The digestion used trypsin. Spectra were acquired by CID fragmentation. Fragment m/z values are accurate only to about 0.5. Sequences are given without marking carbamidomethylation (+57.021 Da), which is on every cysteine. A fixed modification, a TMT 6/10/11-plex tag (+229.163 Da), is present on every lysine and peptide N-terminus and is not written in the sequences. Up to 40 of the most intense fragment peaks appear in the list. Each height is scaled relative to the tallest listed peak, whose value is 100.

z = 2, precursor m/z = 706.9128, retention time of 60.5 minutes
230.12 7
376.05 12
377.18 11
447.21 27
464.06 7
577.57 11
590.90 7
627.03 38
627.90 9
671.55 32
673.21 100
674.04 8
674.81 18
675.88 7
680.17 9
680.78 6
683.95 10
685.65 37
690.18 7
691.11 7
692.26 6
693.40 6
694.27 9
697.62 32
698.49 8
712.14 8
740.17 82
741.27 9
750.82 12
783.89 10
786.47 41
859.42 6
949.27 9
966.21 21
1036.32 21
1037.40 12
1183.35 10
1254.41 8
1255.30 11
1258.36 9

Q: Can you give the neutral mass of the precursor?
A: 1411.811 Da, the result of (m/z minus 1.00728) times 2.

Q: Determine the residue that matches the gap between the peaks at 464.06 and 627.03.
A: The two peaks differ by 162.97; this matches tyrosine (Y), residue mass 163.06.

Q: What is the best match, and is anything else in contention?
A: {"FSYIPEAK": 0.99}

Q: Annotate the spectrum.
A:
376.05: y(1)
447.21: y(2)
464.06: b(2)
627.03: b(3)
627.90: b(3) isotope
673.21: y(4)
674.04: y(4) isotope
697.62: p-H2O++
712.14: a(4)
740.17: b(4)
741.27: b(4) isotope
786.47: y(5)
949.27: y(6)
966.21: b(6)
1036.32: y(7)

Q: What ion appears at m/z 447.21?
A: Peak m/z 447.21 -> y(2): the last 2 residues (AK), charge 1+.

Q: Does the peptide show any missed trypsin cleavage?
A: No, none.

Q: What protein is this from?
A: Glutamate receptor ionotropic, NMDA 2A (Grin2a, P35436), residues 310 to 317.